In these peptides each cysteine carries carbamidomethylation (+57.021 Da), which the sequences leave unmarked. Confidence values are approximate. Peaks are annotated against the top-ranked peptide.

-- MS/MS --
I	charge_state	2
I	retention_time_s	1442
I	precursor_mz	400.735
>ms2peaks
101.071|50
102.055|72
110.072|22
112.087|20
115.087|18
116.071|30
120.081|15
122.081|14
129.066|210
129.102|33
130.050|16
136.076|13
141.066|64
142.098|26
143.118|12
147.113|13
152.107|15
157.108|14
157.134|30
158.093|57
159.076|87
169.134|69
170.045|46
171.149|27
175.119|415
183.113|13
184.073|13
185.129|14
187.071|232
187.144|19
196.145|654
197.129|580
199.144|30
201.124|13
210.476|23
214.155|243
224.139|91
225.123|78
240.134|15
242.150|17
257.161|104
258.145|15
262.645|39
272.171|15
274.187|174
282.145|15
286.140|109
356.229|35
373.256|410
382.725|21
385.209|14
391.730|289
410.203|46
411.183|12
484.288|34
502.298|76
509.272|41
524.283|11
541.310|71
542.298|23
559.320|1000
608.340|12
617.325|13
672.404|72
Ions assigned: 101.071 (a1), 102.055 (imm E), 112.087 (imm R-NH3), 157.108 (y1-H2O), 158.093 (y1-NH3), 159.076 (internal GE-CO), 171.149 (internal VV-CO), 175.119 (y1), 187.071 (internal GE), 199.144 (internal VV), 214.155 (a2), 224.139 (b2-H2O), 225.123 (b2-NH3), 242.150 (b2), 257.161 (y2-NH3), 274.187 (y2), 282.145 (b3-NH3), 286.140 (internal GEV), 356.229 (y3-NH3), 373.256 (y3), 385.209 (internal GEVV), 391.730 (prec-H2O++), 410.203 (b4-H2O), 411.183 (b4-NH3), 484.288 (y4-H2O), 502.298 (y4), 509.272 (b5-H2O), 541.310 (y5-H2O), 542.298 (y5-NH3), 559.320 (y5), 608.340 (b6-H2O), 672.404 (y6)
Peptide matches:
#1 QIGEVVR (prob. 0.99)
Calculated monoisotopic mass: 799.4552 Da
Explained intensity: 65%
Bonds covered: 6 of 6
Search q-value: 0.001

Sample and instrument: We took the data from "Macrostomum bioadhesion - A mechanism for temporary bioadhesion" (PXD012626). Sample species: Macrostomum lignano. Sample details: strain: DV1. The digesting enzyme was trypsin. Instrument used: Q Exactive. Fragmentation used: HCD.